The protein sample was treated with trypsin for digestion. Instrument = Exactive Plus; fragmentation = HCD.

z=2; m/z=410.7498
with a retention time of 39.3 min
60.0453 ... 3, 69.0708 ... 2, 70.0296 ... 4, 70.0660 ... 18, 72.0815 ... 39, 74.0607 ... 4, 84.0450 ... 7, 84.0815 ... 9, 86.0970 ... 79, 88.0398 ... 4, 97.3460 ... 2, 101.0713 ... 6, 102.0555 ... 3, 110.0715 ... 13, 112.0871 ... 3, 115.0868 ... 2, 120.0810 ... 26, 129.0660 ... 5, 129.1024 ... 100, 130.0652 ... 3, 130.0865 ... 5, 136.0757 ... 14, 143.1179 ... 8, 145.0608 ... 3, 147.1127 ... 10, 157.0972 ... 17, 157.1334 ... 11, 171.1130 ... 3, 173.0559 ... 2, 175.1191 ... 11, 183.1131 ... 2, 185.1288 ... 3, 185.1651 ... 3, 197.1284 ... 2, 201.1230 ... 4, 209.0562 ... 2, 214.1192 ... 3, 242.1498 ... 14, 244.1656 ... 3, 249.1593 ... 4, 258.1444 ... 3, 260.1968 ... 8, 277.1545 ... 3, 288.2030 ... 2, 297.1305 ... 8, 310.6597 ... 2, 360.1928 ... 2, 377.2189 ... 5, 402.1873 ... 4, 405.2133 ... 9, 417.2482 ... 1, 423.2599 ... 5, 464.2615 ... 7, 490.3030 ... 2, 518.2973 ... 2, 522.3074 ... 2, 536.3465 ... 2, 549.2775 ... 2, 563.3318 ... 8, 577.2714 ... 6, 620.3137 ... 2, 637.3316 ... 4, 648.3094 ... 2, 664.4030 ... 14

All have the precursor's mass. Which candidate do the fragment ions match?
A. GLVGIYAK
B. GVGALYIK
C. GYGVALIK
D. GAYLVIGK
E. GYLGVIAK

The answer is B. The counts of b and y ions that match are 2 for A, 7 for B, 2 for C, 3 for D and 2 for E.

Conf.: confident, 99%
Fragment annotation: 72.08 [imm V], 84.08 [imm K-NH3], 86.10 [imm L/I], 101.07 [internal GA-CO], 129.07 [internal GA], 129.10 [a2], 130.09 [y1-NH3], 136.08 [imm Y], 147.11 [y1], 157.10 [b2], 157.13 [internal AL-CO], 185.13 [internal AL], 214.12 [b3], 242.15 [internal GAL], 249.16 [internal LY-CO], 260.20 [y2], 277.15 [internal LY], 405.21 [internal GALY], 423.26 [y3], 536.35 [y4], 664.40 [y6]